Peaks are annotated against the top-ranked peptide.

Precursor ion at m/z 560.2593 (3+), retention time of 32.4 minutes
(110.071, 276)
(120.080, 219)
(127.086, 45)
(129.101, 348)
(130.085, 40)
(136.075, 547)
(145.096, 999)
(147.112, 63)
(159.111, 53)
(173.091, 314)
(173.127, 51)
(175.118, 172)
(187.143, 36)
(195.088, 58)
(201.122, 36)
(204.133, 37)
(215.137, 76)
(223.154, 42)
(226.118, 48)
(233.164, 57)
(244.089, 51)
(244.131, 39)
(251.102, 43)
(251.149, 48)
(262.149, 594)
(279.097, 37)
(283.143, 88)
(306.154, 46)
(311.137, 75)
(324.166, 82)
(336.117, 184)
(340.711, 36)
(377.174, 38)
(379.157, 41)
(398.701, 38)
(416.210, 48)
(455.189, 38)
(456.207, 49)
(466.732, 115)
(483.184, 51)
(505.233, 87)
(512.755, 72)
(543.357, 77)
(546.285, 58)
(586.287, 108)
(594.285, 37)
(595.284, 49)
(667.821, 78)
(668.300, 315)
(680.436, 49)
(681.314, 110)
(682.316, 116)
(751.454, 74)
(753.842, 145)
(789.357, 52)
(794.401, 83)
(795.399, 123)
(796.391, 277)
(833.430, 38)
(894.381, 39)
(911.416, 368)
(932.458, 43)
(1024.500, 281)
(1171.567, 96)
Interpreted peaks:
145.096 → a2+
262.149 → y2+
136.075 → imm. Y
911.416 → y7+
668.300 → y5+
173.091 → b2+
1024.500 → y8+
796.391 → y6+
120.080 → imm. F
336.117 → internal-GDY
175.118 → y1+
753.842 → y12++
586.287 → y9++
1171.567 → y9+
283.143 → internal-YF-CO
505.233 → y4+
667.821 → y10++
311.137 → internal-YF
512.755 → y8++
789.357 → y13++
244.089 → internal-QD
483.184 → internal-GDYF
456.207 → y7++
251.102 → internal-DY-CO
377.174 → y3+
398.701 → y6++
279.097 → internal-DY
Possible peptides: {"TAGDYFLDKYQDSR": "99%"}
Chemical formula: C74H107N19O26
Calculated mass: 1677.7635 Da
Precursor error: -4.4 ppm
Intensity explained: 67%
Backbone bonds with an ion: 12 of 13
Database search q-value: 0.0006
Order taken from the database: G3-D4

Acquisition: Cleavage enzyme: trypsin. Mass spectrometer: Orbitrap Exploris 480. Fragmentation method: HCD.